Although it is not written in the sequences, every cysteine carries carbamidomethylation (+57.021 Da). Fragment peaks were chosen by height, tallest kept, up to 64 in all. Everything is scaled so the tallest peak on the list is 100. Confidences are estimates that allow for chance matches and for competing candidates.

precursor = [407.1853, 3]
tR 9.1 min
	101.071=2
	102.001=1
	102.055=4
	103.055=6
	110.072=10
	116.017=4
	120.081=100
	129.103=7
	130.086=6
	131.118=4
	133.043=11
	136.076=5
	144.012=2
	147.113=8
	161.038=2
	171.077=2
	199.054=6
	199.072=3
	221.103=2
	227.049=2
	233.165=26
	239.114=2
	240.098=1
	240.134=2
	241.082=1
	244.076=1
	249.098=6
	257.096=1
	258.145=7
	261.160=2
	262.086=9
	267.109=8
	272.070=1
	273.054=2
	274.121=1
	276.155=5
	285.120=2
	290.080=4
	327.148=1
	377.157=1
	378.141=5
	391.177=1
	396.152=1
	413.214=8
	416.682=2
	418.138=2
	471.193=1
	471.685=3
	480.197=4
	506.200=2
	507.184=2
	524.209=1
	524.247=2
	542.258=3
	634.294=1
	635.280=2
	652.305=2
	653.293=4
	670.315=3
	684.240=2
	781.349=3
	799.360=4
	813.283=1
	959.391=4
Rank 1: FICEQEHEK
How sure: 99%
Modifications: only the fixed ones | Formula: C52H78N14O18S | Calculated mass: 1218.5339 Da | Share of listed intensity explained: 81% | Cleavages seen: 7 of 8 | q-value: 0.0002 | Protein match: Heat shock protein 105 kDa (Hsph1, Q61699) | Residues: 657-665 | Neutral mass: 1218.534 Da | Residues whose order the peaks leave open: F1-I2
Fragment ions:
101.071,Q immonium
102.055,E immonium
110.072,H immonium
120.081,F immonium
129.103,y1-H2O
130.086,y1-NH3
133.043,C(cam) immonium
147.113,y1
233.165,a2
239.114,int(EH-CO)
249.098,int(EH-H2O)
258.145,y2-H2O
261.160,b2
262.086,int(CE-CO)
267.109,int(EH)
272.070,int(CE-H2O)
274.121,int(IC)
276.155,y2
290.080,int(CE)
327.148,y5-NH3(2+)
378.141,int(EHE-H2O)
391.177,y6-H2O(2+)
396.152,int(EHE)
413.214,y3
418.138,int(CEQ)
471.193,y7-H2O(2+)
471.685,y7-NH3(2+)
480.197,y7(2+)
524.209,int(EQEH)
524.247,y4-H2O
542.258,y4
652.305,y5-H2O
653.293,y5-NH3
670.315,y5
781.349,y6-H2O
799.360,y6
959.391,y7

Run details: Sample origin: Mus musculus. enzyme=trypsin. The fragments were produced by HCD.